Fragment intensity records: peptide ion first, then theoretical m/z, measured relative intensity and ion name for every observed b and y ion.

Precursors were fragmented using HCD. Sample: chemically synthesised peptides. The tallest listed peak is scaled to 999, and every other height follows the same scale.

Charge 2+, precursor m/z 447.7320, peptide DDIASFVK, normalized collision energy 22
{147.113, 60} [y1]
{231.061, 290} [b2]
{246.181, 30} [y2]
{332.705, 120} [y6^2]
{344.145, 140} [b3]
{393.250, 40} [y3]
{415.182, 30} [b4]
{480.282, 240} [y4]
{551.319, 999} [y5]
{664.403, 509} [y6]
{779.430, 20} [y7]

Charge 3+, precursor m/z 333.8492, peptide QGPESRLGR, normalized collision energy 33
{175.119, 999} [y1]
{232.140, 290} [y2]
{294.682, 589} [y5^2]
{345.224, 310} [y3]
{359.204, 559} [y6^2]
{407.730, 360} [y7^2]
{436.241, 140} [y8^2]

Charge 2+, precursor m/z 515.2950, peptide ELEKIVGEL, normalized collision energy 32
{132.102, 999} [y1]
{243.134, 519} [b2]
{261.145, 40} [y2]
{318.166, 90} [y3]
{372.177, 30} [b3]
{417.234, 60} [y4]
{500.271, 50} [b4]
{530.318, 20} [y5]
{613.356, 100} [b5]
{658.413, 160} [y6]
{712.424, 70} [b6]
{769.445, 120} [b7]
{787.456, 240} [y7]
{898.488, 80} [b8]
{900.540, 20} [y8]

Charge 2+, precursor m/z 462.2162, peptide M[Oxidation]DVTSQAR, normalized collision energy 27
{175.119, 50} [y1]
{246.156, 50} [y2]
{263.070, 340} [b2]
{281.651, 20} [y5^2]
{362.138, 340} [b3]
{374.215, 60} [y3]
{461.247, 320} [y4]
{463.186, 40} [b4]
{562.294, 999} [y5]
{661.363, 350} [y6]
{776.390, 160} [y7]

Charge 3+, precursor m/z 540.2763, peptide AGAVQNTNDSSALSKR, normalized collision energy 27
{129.066, 440} [b2]
{175.119, 330} [y1]
{200.103, 999} [b3]
{299.171, 579} [b4]
{427.230, 300} [b5]
{432.233, 60} [y8^2]
{489.254, 100} [y9^2]
{539.778, 170} [y10^2]
{541.273, 959} [b6]
{596.799, 500} [y11^2]
{642.321, 140} [b7]
{660.829, 929} [y12^2]
{710.363, 559} [y13^2]
{745.882, 160} [y14^2]
{774.392, 280} [y15^2]
{863.458, 240} [y8]
{977.501, 340} [y9]
{1078.549, 180} [y10]
{1192.592, 160} [y11]

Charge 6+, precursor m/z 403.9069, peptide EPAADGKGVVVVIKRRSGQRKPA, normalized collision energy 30
{187.108, 40} [y2]
{315.203, 20} [y3]
{432.937, 70} [y11^3]
{465.960, 310} [y12^3]
{498.983, 559} [y13^3]
{532.006, 480} [y14^3]
{565.028, 80} [y15^3]
{584.036, 999} [y16^3]
{626.734, 60} [y17^3]
{645.741, 130} [y18^3]
{648.902, 20} [y11^2]
{684.083, 30} [y19^3]
{698.436, 20} [y12^2]
{747.971, 20} [y13^2]
{797.505, 20} [y14^2]